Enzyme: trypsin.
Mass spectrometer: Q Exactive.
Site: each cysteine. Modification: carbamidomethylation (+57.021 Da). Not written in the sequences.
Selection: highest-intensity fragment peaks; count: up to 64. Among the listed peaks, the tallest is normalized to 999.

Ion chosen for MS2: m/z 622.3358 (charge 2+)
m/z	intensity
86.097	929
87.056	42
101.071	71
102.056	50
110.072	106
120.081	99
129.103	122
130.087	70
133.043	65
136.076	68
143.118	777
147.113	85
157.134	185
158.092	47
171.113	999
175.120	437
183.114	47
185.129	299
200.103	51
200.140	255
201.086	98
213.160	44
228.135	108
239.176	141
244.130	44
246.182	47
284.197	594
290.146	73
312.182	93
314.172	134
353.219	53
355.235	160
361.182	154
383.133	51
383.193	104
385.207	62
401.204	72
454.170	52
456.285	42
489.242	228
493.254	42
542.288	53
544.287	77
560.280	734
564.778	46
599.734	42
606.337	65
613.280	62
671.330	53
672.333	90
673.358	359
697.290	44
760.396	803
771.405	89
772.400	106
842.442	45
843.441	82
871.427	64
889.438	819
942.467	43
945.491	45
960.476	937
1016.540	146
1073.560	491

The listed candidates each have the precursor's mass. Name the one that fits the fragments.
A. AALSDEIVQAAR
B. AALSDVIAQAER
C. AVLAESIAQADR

C: AVLAESIAQADR. Matching b and y ions: 1 for A, 1 for B and 13 for C.

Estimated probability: 99%
Peak annotations:
mz,ion
86.097,immonium L/I
101.071,immonium Q
102.056,immonium E
143.118,a2
157.134,internal LA-CO
158.092,y1-NH3
171.113,b2
175.120,y1
185.129,internal LA
200.103,internal AQ
201.086,internal AE
213.160,internal VL
284.197,b3
290.146,y2
314.172,internal LAE
355.235,b4
361.182,y3
401.204,internal LAES
489.242,y4
560.280,y5
673.358,y6
760.396,y7
871.427,y8-H2O
889.438,y8
942.467,y9-H2O
960.476,y9
1073.560,y10